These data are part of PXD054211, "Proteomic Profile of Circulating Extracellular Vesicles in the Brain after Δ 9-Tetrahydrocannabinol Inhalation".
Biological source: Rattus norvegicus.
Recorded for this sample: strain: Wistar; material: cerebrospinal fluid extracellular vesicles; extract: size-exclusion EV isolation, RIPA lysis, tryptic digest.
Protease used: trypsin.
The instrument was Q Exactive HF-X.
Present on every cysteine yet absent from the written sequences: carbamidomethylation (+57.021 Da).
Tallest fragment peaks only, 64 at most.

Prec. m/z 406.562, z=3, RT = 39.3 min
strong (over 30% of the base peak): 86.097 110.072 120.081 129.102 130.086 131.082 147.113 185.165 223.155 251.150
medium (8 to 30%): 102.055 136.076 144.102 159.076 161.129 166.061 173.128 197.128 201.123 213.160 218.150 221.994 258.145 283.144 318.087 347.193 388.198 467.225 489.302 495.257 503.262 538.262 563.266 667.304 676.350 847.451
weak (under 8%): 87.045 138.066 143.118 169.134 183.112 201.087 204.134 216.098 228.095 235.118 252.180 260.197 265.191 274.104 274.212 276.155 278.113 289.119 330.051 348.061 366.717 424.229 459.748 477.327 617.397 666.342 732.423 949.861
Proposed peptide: VLSADDK(me)TNIK [0.20]; or VLSADDKTNIK(me) [0.10]
These differ only in where the modification sits.
Peak identities, assuming the first: y1 (147.113) | y2 (260.197) | y5 (617.397) | y6 (732.423) | y6 2+ (366.717) | y7 (847.451) | y7 2+ (424.229) | y8 2+ (459.748) | y9 2+ (503.262) | b2 (213.160) | y1-H2O (129.102) | y1-NH3 (130.086) | a2 (185.165) | int. SAD (274.104) | imm(L/I) (86.097)